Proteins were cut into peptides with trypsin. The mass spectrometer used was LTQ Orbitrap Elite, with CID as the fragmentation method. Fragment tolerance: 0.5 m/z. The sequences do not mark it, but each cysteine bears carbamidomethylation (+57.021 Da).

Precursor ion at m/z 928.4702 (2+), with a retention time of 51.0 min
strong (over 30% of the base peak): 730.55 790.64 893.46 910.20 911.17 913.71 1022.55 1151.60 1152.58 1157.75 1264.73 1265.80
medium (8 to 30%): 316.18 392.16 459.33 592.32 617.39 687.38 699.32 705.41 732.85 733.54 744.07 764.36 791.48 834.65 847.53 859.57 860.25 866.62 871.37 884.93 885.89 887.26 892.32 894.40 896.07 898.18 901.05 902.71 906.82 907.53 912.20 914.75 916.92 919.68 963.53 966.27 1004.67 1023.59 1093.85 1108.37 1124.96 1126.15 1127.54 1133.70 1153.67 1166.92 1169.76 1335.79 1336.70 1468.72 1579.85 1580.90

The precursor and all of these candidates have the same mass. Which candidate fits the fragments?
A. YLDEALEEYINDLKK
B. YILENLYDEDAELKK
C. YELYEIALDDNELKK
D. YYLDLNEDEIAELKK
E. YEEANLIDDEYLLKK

The answer is YLDEALEEYINDLKK, option A.

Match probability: 99%
Fragment matches: 617.39 y5; 730.55 y6; 893.46 y7; 1022.55 y8; 1151.60 y9; 1264.73 y10; 1335.79 y11; 732.85 y12(2+); 1579.85 y13; 790.64 y13(2+); 392.16 b3; 592.32 b5; 705.41 b6; 963.53 b8; 1468.72 b12; 687.38 b6-H2O; 919.68 precursor-H2O(2+); 894.40 y7 13C; 1023.59 y8 13C; 1152.58 y9 13C; 1265.80 y10 13C; 1336.70 y11 13C; 1580.90 y13 13C